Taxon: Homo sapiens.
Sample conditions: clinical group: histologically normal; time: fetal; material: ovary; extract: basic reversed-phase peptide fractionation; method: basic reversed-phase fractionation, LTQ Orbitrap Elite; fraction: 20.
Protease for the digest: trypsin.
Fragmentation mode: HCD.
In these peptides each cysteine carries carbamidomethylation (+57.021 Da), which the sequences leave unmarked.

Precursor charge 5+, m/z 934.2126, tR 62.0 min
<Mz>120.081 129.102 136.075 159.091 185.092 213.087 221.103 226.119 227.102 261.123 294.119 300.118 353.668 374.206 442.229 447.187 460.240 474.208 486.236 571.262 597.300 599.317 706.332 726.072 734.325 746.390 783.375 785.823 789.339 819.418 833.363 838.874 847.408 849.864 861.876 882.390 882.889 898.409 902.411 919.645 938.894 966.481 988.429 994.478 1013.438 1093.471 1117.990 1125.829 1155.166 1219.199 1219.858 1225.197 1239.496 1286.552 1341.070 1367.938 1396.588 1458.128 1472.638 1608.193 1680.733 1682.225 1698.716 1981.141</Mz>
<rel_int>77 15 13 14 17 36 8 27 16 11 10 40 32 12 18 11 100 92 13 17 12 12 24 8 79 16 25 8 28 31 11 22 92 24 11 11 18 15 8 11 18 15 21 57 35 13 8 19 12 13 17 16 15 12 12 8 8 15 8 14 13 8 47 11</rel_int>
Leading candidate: [Gln->pyro-Glu]-QHPQPYIFPDSPGGTSYERYDCYKVPEWCLDDWHPSEK
Confidence: 90%
Molecular formula: C212H288N52O65S2; Calculated monoisotopic mass: 4666.0271 Da; Intensity explained: 74%; Source protein: NADH dehydrogenase [ubiquinone] 1 beta subcomplex subunit 9 (NDUFB9, Q9Y6M9); Residues: 75-112; Stretches of unproven order: Q1-Q4, P9-V25, P26-E27, C29-L30, P35-K38
Interpreted peaks: 460.240 = y4+ | 597.300 = y5+ +H | 783.375 = y6+ +W | 898.409 = y7+ +D | 1013.438 = y8+ +D | 1286.552 = y10+ +CL | 1472.638 = y11+ +W | 1698.716 = y13+ +PE | 849.864 = y13++ | 1225.197 = y30+++ | 474.208 = b4+ | 571.262 = b5+ +P | 734.325 = b6+ +Y | 847.408 = b7+ +I | 994.478 = b8+ +F | 129.102 = y1-H2O+ | 442.229 = y4-H2O+ | 1680.733 = y13-H2O+ | 1682.225 = b28-H2O++ | 221.103 = a2+ | 706.332 = a6+ | 819.418 = a7+ | 966.481 = a8+ | 185.092 = int(SP) | 213.087 = int(PD) | 226.119 = int(PQ) | 227.102 = int(PE) | 261.123 = int(PY) | 300.118 = int(PDS) | 374.206 = int(PYI) | 447.187 = int(FPDS) | 486.236 = int(PQPY) | 599.317 = int(PQPYI) | 746.390 = int(PQPYIF) | 120.081 = immonium F | 136.075 = immonium Y | 159.091 = immonium W